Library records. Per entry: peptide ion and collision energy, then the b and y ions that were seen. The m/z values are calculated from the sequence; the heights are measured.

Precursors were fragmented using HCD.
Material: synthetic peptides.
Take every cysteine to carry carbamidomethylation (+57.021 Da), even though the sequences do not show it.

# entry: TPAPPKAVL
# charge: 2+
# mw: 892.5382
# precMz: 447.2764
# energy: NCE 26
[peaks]
{"mz": 132.102, "int": 14} <y1>
{"mz": 199.108, "int": 34} <b2>
{"mz": 231.170, "int": 5} <y2>
{"mz": 270.145, "int": 29} <b3>
{"mz": 312.708, "int": 25} <y6++>
{"mz": 332.195, "int": 3} <b7++>
{"mz": 348.226, "int": 7} <y7++>
{"mz": 367.198, "int": 3} <b4>
{"mz": 381.729, "int": 14} <b8++>
{"mz": 396.753, "int": 54} <y8++>
{"mz": 527.355, "int": 20} <y5>
{"mz": 592.345, "int": 5} <b6>
{"mz": 624.408, "int": 100} <y6>
{"mz": 663.382, "int": 10} <b7>
{"mz": 695.445, "int": 37} <y7>
{"mz": 762.451, "int": 17} <b8>
{"mz": 792.498, "int": 4} <y8>

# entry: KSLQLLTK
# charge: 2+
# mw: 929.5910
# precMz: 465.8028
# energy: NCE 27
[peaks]
{"mz": 147.113, "int": 19} <y1>
{"mz": 216.134, "int": 4} <b2>
{"mz": 248.160, "int": 25} <y2>
{"mz": 329.218, "int": 1} <b3>
{"mz": 361.245, "int": 8} <y3>
{"mz": 392.750, "int": 2} <b7++>
{"mz": 474.329, "int": 10} <y4>
{"mz": 570.361, "int": 8} <b5>
{"mz": 602.387, "int": 9} <y5>
{"mz": 683.445, "int": 12} <b6>
{"mz": 715.471, "int": 27} <y6>
{"mz": 784.493, "int": 17} <b7>
{"mz": 802.503, "int": 100} <y7>

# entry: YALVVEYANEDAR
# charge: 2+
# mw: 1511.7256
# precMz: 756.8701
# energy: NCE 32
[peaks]
{"mz": 175.119, "int": 6} <y1>
{"mz": 235.108, "int": 68} <b2>
{"mz": 246.156, "int": 29} <y2>
{"mz": 348.192, "int": 56} <b3>
{"mz": 361.183, "int": 5} <y3>
{"mz": 447.260, "int": 15} <b4>
{"mz": 490.226, "int": 2} <y4>
{"mz": 546.329, "int": 3} <b5>
{"mz": 604.269, "int": 10} <y5>
{"mz": 675.306, "int": 21} <y6>
{"mz": 838.369, "int": 48} <y7>
{"mz": 967.412, "int": 67} <y8>
{"mz": 1066.480, "int": 100} <y9>
{"mz": 1165.548, "int": 34} <y10>
{"mz": 1278.632, "int": 9} <y11>
{"mz": 1349.670, "int": 1} <y12>

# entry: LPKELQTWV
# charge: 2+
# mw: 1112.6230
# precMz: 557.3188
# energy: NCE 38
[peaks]
{"mz": 118.086, "int": 65} <y1>
{"mz": 211.144, "int": 37} <b2>
{"mz": 304.166, "int": 65} <y2>
{"mz": 339.239, "int": 37} <b3>
{"mz": 468.282, "int": 100} <b4>
{"mz": 581.366, "int": 49} <b5>
{"mz": 709.424, "int": 58} <b6>
{"mz": 810.472, "int": 84} <b7>
{"mz": 903.493, "int": 7} <y7>
{"mz": 996.551, "int": 7} <b8>
{"mz": 1000.546, "int": 16} <y8>

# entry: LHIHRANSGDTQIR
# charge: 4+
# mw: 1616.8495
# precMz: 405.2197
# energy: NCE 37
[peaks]
{"mz": 175.119, "int": 56} <y1>
{"mz": 251.150, "int": 100} <b2>
{"mz": 281.496, "int": 2} <b7+++>
{"mz": 288.203, "int": 61} <y2>
{"mz": 329.201, "int": 3} <b5++>
{"mz": 364.234, "int": 16} <b3>
{"mz": 364.719, "int": 2} <b6++>
{"mz": 416.262, "int": 27} <y3>
{"mz": 421.741, "int": 14} <b7++>
{"mz": 465.257, "int": 8} <b8++>
{"mz": 493.768, "int": 4} <b9++>
{"mz": 517.309, "int": 11} <y4>
{"mz": 551.281, "int": 7} <b10++>
{"mz": 632.336, "int": 3} <y5>
{"mz": 890.433, "int": 2} <y8>

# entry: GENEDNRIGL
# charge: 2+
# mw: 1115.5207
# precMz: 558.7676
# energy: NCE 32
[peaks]
{"mz": 132.102, "int": 19} <y1>
{"mz": 187.071, "int": 46} <b2>
{"mz": 189.123, "int": 41} <y2>
{"mz": 301.114, "int": 12} <b3>
{"mz": 302.207, "int": 6} <y3>
{"mz": 430.157, "int": 3} <b4>
{"mz": 458.309, "int": 14} <y4>
{"mz": 465.736, "int": 3} <y8++>
{"mz": 572.352, "int": 69} <y5>
{"mz": 687.378, "int": 100} <y6>
{"mz": 815.328, "int": 26} <b7>
{"mz": 816.421, "int": 51} <y7>
{"mz": 928.412, "int": 10} <b8>
{"mz": 930.464, "int": 81} <y8>
{"mz": 985.433, "int": 5} <b9>

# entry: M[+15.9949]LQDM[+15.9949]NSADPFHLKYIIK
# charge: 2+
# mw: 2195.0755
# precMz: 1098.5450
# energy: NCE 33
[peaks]
{"mz": 147.113, "int": 23} <y1>
{"mz": 260.197, "int": 34} <y2>
{"mz": 261.127, "int": 31} <b2>
{"mz": 373.281, "int": 19} <y3>
{"mz": 389.185, "int": 41} <b3>
{"mz": 504.212, "int": 26} <b4>
{"mz": 536.344, "int": 39} <y4>
{"mz": 579.855, "int": 6} <y9++>
{"mz": 651.248, "int": 5} <b5>
{"mz": 664.439, "int": 31} <y5>
{"mz": 765.291, "int": 6} <b6>
{"mz": 777.523, "int": 18} <y6>
{"mz": 830.877, "int": 5} <b14++>
{"mz": 846.943, "int": 5} <y14++>
{"mz": 852.323, "int": 3} <b7>
{"mz": 912.408, "int": 4} <b15++>
{"mz": 914.582, "int": 18} <y7>
{"mz": 968.485, "int": 2} <y16++>
{"mz": 968.950, "int": 9} <b16++>
{"mz": 1038.387, "int": 9} <b9>
{"mz": 1158.703, "int": 100} <y9>
{"mz": 1273.730, "int": 12} <y10>
{"mz": 1344.767, "int": 8} <y11>
{"mz": 1419.567, "int": 4} <b12>
{"mz": 1431.799, "int": 10} <y12>
{"mz": 1545.842, "int": 11} <y13>
{"mz": 1692.878, "int": 3} <y14>
{"mz": 1807.905, "int": 3} <y15>

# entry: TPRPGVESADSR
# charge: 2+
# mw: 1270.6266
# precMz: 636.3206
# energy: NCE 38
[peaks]
{"mz": 175.119, "int": 8} <y1>
{"mz": 199.108, "int": 2} <b2>
{"mz": 262.151, "int": 100} <y2>
{"mz": 355.209, "int": 6} <b3>
{"mz": 459.220, "int": 4} <y9++>
{"mz": 535.247, "int": 5} <y5>
{"mz": 537.270, "int": 4} <y10++>
{"mz": 585.797, "int": 4} <y11++>
{"mz": 608.352, "int": 2} <b6>
{"mz": 664.290, "int": 3} <y6>
{"mz": 737.394, "int": 3} <b7>
{"mz": 763.358, "int": 1} <y7>
{"mz": 820.380, "int": 2} <y8>
{"mz": 824.426, "int": 1} <b8>
{"mz": 895.463, "int": 3} <b9>
{"mz": 917.432, "int": 29} <y9>
{"mz": 1010.490, "int": 35} <b10>
{"mz": 1097.522, "int": 1} <b11>

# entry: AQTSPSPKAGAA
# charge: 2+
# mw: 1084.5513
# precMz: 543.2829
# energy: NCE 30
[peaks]
{"mz": 200.103, "int": 76} <b2>
{"mz": 218.114, "int": 3} <y3>
{"mz": 301.151, "int": 16} <b3>
{"mz": 349.695, "int": 21} <y8++>
{"mz": 388.183, "int": 4} <b4>
{"mz": 434.730, "int": 6} <b9++>
{"mz": 498.759, "int": 6} <b11++>
{"mz": 514.298, "int": 32} <y6>
{"mz": 601.330, "int": 8} <y7>
{"mz": 698.383, "int": 100} <y8>
{"mz": 785.415, "int": 37} <y9>
{"mz": 797.415, "int": 6} <b8>
{"mz": 868.452, "int": 7} <b9>
{"mz": 886.463, "int": 76} <y10>

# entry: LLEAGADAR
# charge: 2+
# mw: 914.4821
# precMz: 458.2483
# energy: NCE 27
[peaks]
{"mz": 175.119, "int": 4} <y1>
{"mz": 227.175, "int": 39} <b2>
{"mz": 245.124, "int": 3} <y5++>
{"mz": 246.156, "int": 10} <y2>
{"mz": 356.218, "int": 9} <b3>
{"mz": 361.183, "int": 7} <y3>
{"mz": 401.706, "int": 3} <y8++>
{"mz": 427.255, "int": 2} <b4>
{"mz": 432.220, "int": 4} <y4>
{"mz": 489.242, "int": 31} <y5>
{"mz": 560.279, "int": 46} <y6>
{"mz": 689.321, "int": 100} <y7>
{"mz": 802.405, "int": 11} <y8>

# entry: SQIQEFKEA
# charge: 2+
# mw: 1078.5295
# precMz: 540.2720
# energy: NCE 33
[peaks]
{"mz": 216.098, "int": 100} <b2>
{"mz": 219.098, "int": 3} <y2>
{"mz": 312.155, "int": 2} <y5++>
{"mz": 329.182, "int": 11} <b3>
{"mz": 347.193, "int": 20} <y3>
{"mz": 432.727, "int": 2} <y7++>
{"mz": 457.241, "int": 2} <b4>
{"mz": 494.261, "int": 14} <y4>
{"mz": 586.283, "int": 3} <b5>
{"mz": 623.304, "int": 12} <y5>
{"mz": 733.352, "int": 10} <b6>
{"mz": 751.362, "int": 13} <y6>
{"mz": 864.446, "int": 20} <y7>

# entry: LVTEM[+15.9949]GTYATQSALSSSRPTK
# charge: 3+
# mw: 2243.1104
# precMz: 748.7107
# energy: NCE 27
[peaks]
{"mz": 147.113, "int": 1} <y1>
{"mz": 213.160, "int": 31} <b2>
{"mz": 314.207, "int": 8} <b3>
{"mz": 345.213, "int": 3} <y3>
{"mz": 438.251, "int": 2} <y8++>
{"mz": 443.250, "int": 4} <b4>
{"mz": 501.314, "int": 2} <y4>
{"mz": 517.285, "int": 2} <y10++>
{"mz": 581.315, "int": 2} <y11++>
{"mz": 588.346, "int": 2} <y5>
{"mz": 590.285, "int": 3} <b5>
{"mz": 631.839, "int": 5} <y12++>
{"mz": 647.307, "int": 1} <b6>
{"mz": 667.357, "int": 8} <y13++>
{"mz": 675.378, "int": 6} <y6>
{"mz": 748.889, "int": 31} <y14++>
{"mz": 762.410, "int": 16} <y7>
{"mz": 799.413, "int": 8} <y15++>
{"mz": 827.923, "int": 44} <y16++>
{"mz": 875.495, "int": 8} <y8>
{"mz": 901.441, "int": 49} <y17++>
{"mz": 911.418, "int": 2} <b8>
{"mz": 946.532, "int": 4} <y9>
{"mz": 965.962, "int": 23} <y18++>
{"mz": 982.455, "int": 3} <b9>
{"mz": 998.986, "int": 1} <b19++>
{"mz": 1016.486, "int": 100} <y19++>
{"mz": 1033.564, "int": 7} <y10>
{"mz": 1066.020, "int": 5} <y20++>
{"mz": 1083.503, "int": 1} <b10>
{"mz": 1161.622, "int": 3} <y11>
{"mz": 1262.670, "int": 3} <y12>
{"mz": 1333.707, "int": 1} <y13>